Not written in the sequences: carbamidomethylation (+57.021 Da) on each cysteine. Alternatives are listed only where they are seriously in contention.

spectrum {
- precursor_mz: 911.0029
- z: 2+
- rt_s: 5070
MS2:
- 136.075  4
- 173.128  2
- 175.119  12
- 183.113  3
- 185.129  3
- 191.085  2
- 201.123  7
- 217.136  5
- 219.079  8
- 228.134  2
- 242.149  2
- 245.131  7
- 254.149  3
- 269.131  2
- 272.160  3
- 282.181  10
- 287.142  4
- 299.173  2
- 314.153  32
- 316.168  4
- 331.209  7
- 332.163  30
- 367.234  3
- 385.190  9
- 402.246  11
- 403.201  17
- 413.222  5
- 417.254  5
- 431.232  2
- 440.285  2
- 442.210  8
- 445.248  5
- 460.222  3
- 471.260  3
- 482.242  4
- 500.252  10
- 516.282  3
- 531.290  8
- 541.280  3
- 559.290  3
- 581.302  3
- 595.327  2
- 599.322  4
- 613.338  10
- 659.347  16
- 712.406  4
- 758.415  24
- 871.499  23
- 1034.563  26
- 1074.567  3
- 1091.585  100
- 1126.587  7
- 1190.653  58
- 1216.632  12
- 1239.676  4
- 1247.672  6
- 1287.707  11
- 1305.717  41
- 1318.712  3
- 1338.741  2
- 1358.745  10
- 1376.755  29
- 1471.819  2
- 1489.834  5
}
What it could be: {"ISM[Oxidation]LAVVGYLVQEAGVR": "99%"}
Modified residues: oxidation on M3
Elemental formula: C81H137N21O24S
Calculated monoisotopic mass: 1819.9866 Da
Precursor mass error: +2.5 ppm
Share of listed intensity explained: 53%
Cleavages seen: 11 of 16
Precursor neutral mass: 1819.991 Da
Order taken from the database: I1-S2, M3-V6, G15-V16
Fragment matches:
mz,ion
175.119,y1
331.209,y3
402.246,y4
531.290,y5
659.347,y6
758.415,y7
871.499,y8
1034.563,y9
1091.585,y10
1190.653,y11
201.123,b2
1074.567,y10-NH3
183.113,b2-H2O
613.338,b6-H2O
712.406,b7-H2O
173.128,a2
185.129,int(LA)
228.134,int(VQ)
332.163,int(M[Oxidation]LA)
431.232,int(M[Oxidation]LAV)
136.075,immonium Y

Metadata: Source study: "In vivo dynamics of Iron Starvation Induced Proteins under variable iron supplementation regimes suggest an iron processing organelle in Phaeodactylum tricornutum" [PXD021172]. Sample: Phaeodactylum tricornutum. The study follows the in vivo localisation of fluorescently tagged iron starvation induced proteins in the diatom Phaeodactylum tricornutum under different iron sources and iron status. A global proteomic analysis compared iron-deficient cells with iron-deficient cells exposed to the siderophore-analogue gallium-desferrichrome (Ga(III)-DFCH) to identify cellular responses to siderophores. Conditions of this sample: material: cells. Digestion protease: trypsin. The experiment used Q Exactive Plus as its mass spectrometer.